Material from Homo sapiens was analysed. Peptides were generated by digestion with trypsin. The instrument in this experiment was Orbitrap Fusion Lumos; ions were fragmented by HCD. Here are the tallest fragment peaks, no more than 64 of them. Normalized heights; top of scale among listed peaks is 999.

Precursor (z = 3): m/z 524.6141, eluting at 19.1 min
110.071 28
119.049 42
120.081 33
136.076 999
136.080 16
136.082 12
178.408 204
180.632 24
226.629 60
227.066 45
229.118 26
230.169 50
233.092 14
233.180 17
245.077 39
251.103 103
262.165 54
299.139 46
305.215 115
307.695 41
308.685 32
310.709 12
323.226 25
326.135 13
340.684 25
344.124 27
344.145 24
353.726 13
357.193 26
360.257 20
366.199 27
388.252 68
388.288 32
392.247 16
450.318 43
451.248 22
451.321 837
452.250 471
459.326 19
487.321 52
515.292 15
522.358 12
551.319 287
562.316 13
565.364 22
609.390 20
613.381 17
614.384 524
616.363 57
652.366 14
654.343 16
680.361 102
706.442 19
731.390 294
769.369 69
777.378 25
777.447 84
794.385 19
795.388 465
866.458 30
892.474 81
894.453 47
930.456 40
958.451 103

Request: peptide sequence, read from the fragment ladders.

Neutral precursor mass: 1570.820 Da, from m/z 524.6141 at charge 3+.

y ions: C-terminus first, starting mass water plus a proton (19.018):
y1 451.321: +432.303 = K(+304.21)
y2 614.384: +163.063 = Y
y3 777.447: +163.063 = Y
y4 892.474: +115.027 = D
From the last y ion to the whole peptide (MH+): 679.35 = a gap (residues unknown)

b series | from N-terminus | start H+ (1.007):
b1 452.250: +451.243 = M(+15.99) with the terminal +304.21
b2 551.319: +99.069 = V
b3 680.361: +129.042 = E
b4 795.388: +115.027 = D
b5 958.451: +163.063 = Y
Gap from the last b ion to MH+ - H2O: 595.37 = tentatively K(+304.21) + Y, order unknown

The spectrum matches (tmtpro)-M(ox)VEDYYK(tmtpro), whose calculated mass is 1570.820 Da.

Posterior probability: 99%
Matched peaks: immonium Y 136.076, y1 451.321, y2 614.384, b1 452.250, b4 795.388, b4-CH4SO 731.390, b2 551.319, intact tag 305.215, b5 958.451, b3 680.361, y3 777.447, y4 892.474, b3-CH4SO 616.363, b2-CH4SO 487.321, b5-CH4SO 894.453, internal ED-H2O 227.066, y2++ 307.695, a5 930.456, internal ED 245.077, internal VE 229.118, b4-H2O 777.378, internal VED 344.145, a3 652.366, internal VED-H2O 326.135